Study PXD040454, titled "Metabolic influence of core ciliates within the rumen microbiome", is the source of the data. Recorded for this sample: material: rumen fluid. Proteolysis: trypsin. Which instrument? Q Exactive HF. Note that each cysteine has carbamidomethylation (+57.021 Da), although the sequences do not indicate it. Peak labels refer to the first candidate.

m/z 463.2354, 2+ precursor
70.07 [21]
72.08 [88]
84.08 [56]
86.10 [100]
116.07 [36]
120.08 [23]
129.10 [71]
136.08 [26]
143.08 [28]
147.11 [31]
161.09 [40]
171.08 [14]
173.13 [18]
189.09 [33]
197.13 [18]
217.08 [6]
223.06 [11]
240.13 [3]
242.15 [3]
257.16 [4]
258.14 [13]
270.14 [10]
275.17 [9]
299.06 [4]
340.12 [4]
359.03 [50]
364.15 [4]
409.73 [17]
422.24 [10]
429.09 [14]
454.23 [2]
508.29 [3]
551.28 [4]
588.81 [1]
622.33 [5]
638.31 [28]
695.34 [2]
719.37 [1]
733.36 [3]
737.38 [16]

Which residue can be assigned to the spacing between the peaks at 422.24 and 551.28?
The residue matching the gap of 129.04 is glutamate (E), residue mass 129.04.

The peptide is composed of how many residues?
It contains 8 residues.

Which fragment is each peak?
72.08 imm(V), 84.08 imm(K-17), 120.08 imm(F), 129.10 y1-18, 147.11 y1, 161.09 a2, 171.08 b2-18, 189.09 b2, 257.16 y2-18, 258.14 y2-17, 270.14 b3-18, 275.17 y2, 364.15 int SEF, 422.24 y3, 454.23 p-18^2, 551.28 y4, 638.31 y5, 719.37 y6-18, 737.38 y6

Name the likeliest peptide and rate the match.
STVSEFQK
Est. probability: 99%
Other possibilities: none found

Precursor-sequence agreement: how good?
The theoretical m/z is 463.2349, which gives an error of +1.1 ppm.